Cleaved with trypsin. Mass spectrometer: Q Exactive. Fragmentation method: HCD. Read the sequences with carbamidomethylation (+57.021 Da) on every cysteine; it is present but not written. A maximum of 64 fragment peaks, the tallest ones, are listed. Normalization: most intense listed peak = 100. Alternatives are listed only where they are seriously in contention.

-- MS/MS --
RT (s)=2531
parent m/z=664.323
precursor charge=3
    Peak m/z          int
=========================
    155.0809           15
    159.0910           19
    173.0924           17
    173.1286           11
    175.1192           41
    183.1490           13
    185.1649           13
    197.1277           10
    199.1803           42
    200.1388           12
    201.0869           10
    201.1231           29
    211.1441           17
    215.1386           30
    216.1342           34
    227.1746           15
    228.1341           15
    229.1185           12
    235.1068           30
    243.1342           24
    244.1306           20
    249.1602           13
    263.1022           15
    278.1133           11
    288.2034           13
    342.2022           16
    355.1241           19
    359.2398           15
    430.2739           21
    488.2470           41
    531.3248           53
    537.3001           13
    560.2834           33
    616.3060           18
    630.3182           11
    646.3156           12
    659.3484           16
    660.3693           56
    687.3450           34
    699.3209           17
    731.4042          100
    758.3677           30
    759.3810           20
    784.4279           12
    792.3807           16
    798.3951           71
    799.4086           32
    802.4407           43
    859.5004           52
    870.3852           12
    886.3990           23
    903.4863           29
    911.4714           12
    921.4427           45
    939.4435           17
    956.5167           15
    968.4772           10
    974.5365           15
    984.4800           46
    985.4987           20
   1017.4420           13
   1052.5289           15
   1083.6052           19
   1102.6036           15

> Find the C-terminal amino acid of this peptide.
Arginine, symbol R.

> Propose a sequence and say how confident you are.
LLDWGEDGMATAAETAALR 0.99

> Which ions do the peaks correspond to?
159.09 [Imm-W]; 175.12 [y1]; 199.18 [a2]; 227.17 [b2]; 244.13 [int(ATA)]; 288.20 [y2]; 342.20 [b3]; 359.24 [y3]; 430.27 [y4]; 531.32 [y5]; 630.32 [y13-H2O²⁺]; 660.37 [y6]; 731.40 [y7]; 784.43 [y8-H2O]; 802.44 [y8]; 886.40 [b8]; 903.49 [y9]; 939.44 [y18²⁺]; 956.52 [y10-H2O]; 974.54 [y10]; 1017.44 [b9]

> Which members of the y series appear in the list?
y1, y2, y3, y4, y5, y6, y7, y8, y9, y10 and y18.

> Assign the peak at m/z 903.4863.
Assignment for m/z 903.4863: y9, i.e. the last 9 residues (TAAETAALR), charge 1+.